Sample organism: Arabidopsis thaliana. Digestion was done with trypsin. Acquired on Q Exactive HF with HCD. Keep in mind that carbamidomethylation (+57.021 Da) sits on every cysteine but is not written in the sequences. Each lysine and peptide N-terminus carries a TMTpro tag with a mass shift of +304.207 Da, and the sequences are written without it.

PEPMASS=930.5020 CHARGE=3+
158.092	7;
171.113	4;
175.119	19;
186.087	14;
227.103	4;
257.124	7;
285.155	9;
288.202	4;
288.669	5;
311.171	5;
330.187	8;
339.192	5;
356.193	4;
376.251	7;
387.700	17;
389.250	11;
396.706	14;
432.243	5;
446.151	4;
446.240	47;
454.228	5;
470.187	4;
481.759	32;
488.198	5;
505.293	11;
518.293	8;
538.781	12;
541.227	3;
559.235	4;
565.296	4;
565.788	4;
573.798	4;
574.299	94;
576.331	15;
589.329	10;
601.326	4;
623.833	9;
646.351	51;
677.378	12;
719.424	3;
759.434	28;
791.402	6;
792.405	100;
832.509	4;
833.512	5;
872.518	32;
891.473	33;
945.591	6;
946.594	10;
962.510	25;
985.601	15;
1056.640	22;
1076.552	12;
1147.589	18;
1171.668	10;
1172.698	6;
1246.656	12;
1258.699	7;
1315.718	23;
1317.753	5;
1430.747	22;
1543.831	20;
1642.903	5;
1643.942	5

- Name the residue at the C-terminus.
  Residue: arginine (R).

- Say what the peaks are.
  175.119 y1, 288.202 y2, 389.250 y3, 518.293 y4, 589.329 y5, 646.351 y6, 759.434 y7, 872.518 y8, 985.601 y9, 1056.640 y10, 1171.668 y11, 1258.699 y12, 1315.718 y13, 1430.747 y14, 1543.831 y15, 1642.903 y16, 376.251 b1, 505.293 b2, 576.331 b3, 677.378 b4, 792.405 b5, 891.473 b6, 962.510 b7, 1076.552 b8, 1147.589 b9, 1246.656 b10, 158.092 y1-17, 171.113 int VA, 186.087 int AN, 257.124 int ANA, 285.155 int VAN, 356.193 int VANA

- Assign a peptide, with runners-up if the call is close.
  #1 AEATDVANAVLDGSDAILLGAETLR - confident, 99%

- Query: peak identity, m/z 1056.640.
  The peak at m/z 1056.640 is assigned to y10, which represents the last 10 residues (AILLGAETLR), charge 1+.

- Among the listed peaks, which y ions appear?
  y1, y2, y3, y4, y5, y6, y7, y8, y9, y10, y11, y12, y13, y14, y15 and y16.

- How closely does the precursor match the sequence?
  The theoretical m/z is 930.4999, which gives an error of +2.2 ppm.